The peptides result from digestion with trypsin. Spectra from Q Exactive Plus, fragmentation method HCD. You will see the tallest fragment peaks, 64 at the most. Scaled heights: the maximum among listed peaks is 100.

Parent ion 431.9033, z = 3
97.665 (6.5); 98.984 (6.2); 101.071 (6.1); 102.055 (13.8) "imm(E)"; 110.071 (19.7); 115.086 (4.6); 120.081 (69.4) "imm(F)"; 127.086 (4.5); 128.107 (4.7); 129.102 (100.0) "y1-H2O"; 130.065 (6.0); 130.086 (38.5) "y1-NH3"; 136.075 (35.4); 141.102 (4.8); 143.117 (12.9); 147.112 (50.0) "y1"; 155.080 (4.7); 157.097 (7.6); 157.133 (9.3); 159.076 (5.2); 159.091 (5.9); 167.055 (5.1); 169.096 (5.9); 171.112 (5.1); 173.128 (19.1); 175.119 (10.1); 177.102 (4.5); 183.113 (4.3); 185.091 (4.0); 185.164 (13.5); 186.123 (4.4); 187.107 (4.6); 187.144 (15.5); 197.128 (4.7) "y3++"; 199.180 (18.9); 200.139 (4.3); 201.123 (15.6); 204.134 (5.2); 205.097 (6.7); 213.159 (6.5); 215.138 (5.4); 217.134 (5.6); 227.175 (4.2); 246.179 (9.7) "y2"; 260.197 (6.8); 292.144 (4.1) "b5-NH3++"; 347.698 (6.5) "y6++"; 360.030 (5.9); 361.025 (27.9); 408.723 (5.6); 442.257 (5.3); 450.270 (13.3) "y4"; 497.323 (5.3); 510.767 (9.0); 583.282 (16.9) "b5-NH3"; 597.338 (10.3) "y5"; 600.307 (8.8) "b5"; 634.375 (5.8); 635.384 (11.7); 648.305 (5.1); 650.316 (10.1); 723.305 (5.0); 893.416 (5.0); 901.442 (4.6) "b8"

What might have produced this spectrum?
KREEGPFGFVK [0.99]

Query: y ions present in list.
y1, y2, y3, y4, y5 and y6.

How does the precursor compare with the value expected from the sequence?
The calculated m/z comes out at 431.9032, for an error of +0.3 ppm.